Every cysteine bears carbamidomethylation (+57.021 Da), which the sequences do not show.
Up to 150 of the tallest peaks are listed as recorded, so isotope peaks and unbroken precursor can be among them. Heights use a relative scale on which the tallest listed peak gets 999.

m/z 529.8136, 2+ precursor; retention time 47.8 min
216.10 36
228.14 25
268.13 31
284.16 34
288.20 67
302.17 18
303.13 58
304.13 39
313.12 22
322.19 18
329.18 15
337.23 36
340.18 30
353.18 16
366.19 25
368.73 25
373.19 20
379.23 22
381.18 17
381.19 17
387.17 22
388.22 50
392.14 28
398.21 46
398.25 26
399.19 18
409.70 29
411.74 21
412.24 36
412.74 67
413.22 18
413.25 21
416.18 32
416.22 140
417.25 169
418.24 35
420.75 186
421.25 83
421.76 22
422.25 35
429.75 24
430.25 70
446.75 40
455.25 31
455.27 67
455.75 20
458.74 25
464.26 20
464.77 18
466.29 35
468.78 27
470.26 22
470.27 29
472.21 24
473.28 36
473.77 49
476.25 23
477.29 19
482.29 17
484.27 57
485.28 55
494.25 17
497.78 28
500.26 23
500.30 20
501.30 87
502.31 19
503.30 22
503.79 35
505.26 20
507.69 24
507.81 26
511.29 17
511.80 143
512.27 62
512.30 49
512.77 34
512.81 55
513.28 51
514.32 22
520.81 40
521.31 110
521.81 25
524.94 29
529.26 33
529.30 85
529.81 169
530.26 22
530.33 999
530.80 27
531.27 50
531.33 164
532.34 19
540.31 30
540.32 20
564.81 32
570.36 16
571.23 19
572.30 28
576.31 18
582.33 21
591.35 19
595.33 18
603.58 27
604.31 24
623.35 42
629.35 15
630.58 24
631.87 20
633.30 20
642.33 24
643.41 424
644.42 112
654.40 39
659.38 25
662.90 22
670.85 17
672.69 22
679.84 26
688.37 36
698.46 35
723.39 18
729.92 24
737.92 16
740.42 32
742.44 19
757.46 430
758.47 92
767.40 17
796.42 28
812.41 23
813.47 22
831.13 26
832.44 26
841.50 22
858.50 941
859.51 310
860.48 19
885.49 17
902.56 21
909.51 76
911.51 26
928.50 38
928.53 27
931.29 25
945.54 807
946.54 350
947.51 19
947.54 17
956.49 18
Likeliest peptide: ISTNILELR
ID confidence: firm
Theoretical neutral mass: 1057.6132 Da | Precursor mass error: -0.5 ppm | Matched intensity: 52% | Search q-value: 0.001 | Taxon: Bos taurus | Order taken from the database: L8-R9
Annotated peaks: 288.20 (y2); 417.25 (y3); 643.41 (y5); 757.46 (y6); 379.23 (y6^2+); 858.50 (y7); 429.75 (y7^2+); 945.54 (y8); 473.28 (y8^2+); 302.17 (b3); 416.22 (b4); 740.42 (y6-17); 420.75 (y7-18^2+); 928.50 (y8-17); 464.26 (y8-18^2+); 284.16 (b3-18); 398.21 (b4-18); 399.19 (b4-17); 511.29 (b5-18); 512.27 (b5-17); 388.22 (a4); 520.81 (precursor-18^2+); 521.31 (precursor-17^2+); 529.81 (precursor^2+); 216.10 (int. TN); 228.14 (int. NI); 303.13 (int. STN); 329.18 (int. TNI); 470.26 (int. NILE); 421.25 (y7-18^2+ M+1); 421.76 (y7-18^2+ M+2); 521.81 (precursor-17^2+ M+1); 644.42 (y5 M+1); 859.51 (y7 M+1); 946.54 (y8 M+1); 947.54 (y8 M+2)

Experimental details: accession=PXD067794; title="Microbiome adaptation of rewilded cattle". Sampled organism(s): Bos taurus. Experimental condition: material: feces; setting: rewilded free-ranging herd, forest and coastal foraging; extract: microbial cell protein, in-gel tryptic digest. Peptides were generated by digestion with trypsin. The mass spectrometer used for acquisition was timsTOF Pro.